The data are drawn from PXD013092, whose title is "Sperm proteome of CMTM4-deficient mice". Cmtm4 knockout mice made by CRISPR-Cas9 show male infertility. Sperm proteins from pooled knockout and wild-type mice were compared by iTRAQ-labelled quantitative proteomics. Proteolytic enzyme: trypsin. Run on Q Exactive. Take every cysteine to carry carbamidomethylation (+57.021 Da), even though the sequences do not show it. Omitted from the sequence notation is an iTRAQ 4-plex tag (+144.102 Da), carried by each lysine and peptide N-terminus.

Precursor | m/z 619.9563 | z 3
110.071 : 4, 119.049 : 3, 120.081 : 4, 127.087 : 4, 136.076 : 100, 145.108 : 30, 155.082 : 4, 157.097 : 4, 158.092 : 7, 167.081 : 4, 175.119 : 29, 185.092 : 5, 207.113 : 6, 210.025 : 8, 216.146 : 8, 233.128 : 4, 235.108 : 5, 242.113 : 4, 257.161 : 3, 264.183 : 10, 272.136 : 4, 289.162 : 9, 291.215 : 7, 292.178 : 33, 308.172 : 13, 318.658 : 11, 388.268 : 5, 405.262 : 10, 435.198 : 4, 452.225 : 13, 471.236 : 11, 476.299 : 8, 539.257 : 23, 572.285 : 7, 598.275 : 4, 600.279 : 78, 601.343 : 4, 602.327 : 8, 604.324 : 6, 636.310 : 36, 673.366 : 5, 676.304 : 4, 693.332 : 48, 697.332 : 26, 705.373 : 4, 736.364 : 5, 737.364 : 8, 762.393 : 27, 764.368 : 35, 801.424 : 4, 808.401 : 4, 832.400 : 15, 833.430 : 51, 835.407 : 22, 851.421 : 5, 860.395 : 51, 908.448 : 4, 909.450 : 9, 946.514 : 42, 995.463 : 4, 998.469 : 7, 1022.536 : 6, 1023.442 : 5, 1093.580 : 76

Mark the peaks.
136.076 -> imm. Y, 600.279 -> b3, 860.395 -> b5, 693.332 -> y7, 636.310 -> y6, 764.368 -> y8, 145.108 -> whole tag, 175.119 -> y1, 697.332 -> b4, 539.257 -> y5, 835.407 -> y9, 832.400 -> a5, 308.172 -> b1, 452.225 -> y4, 471.236 -> b2, 318.658 -> y6²⁺, 289.162 -> y3, 998.469 -> y10, 572.285 -> a3, 158.092 -> y1-NH3, 207.113 -> internal YA-CO, 235.108 -> internal YA, 185.092 -> internal PS, 435.198 -> y4-NH3, 676.304 -> y7-NH3, 127.087 -> internal GP-CO, 155.082 -> internal GP, 242.113 -> internal GPS, 272.136 -> y3-NH3, 157.097 -> internal PS-CO, 167.081 -> internal PS-H2O

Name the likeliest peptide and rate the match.
* YYEPYYAAGPSYGGR, probability 0.99

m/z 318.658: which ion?
The signal at m/z 318.658 is annotated y6²⁺: the last 6 residues (PSYGGR), charge 2+.

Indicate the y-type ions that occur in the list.
y1, y3, y4, y5, y6, y7, y8, y9 and y10.

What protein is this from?
Lipoma-preferred partner homolog (Lpp, Q8BFW7), residues 297 to 311.